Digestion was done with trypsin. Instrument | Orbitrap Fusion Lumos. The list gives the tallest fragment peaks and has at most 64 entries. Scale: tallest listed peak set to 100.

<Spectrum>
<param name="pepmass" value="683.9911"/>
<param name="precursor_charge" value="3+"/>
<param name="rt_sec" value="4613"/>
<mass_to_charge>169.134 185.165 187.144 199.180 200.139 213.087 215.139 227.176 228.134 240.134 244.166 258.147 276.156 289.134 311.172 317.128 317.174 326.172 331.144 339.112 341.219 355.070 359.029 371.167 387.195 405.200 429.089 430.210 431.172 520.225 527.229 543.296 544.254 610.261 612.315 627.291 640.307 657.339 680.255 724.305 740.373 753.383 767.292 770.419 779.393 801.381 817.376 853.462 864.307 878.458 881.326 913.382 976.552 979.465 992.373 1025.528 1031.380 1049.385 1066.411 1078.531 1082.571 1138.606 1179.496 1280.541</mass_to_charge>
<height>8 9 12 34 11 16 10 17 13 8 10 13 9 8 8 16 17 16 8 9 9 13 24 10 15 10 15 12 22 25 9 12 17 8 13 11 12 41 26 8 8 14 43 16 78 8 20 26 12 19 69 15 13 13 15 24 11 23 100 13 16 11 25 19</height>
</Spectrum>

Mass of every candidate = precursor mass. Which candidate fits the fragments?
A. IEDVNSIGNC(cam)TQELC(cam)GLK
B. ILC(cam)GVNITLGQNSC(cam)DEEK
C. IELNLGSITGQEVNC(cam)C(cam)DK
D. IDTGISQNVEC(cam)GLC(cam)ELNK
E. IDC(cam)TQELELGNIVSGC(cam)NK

Candidate B.

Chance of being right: 99%
Identified fragments:
m/z 276.156: y_2
m/z 405.200: y_3
m/z 520.225: y_4
m/z 680.255: y_5
m/z 767.292: y_6
m/z 881.326: y_7
m/z 1066.411: y_9
m/z 1179.496: y_10
m/z 1280.541: y_11
m/z 227.176: b_2
m/z 543.296: b_5
m/z 657.339: b_6
m/z 770.419: b_7
m/z 258.147: y_2-18
m/z 864.307: y_7-17
m/z 1049.385: y_9-17
m/z 640.307: b_6-17
m/z 853.462: b_8-18
m/z 199.180: a_2
m/z 187.144: int IT-28
m/z 200.139: int NI-28
m/z 215.139: int IT
m/z 228.134: int NI
m/z 317.128: int C(cam)GV
m/z 331.144: int LC(cam)G
m/z 430.210: int LC(cam)GV
m/z 431.172: int C(cam)GVN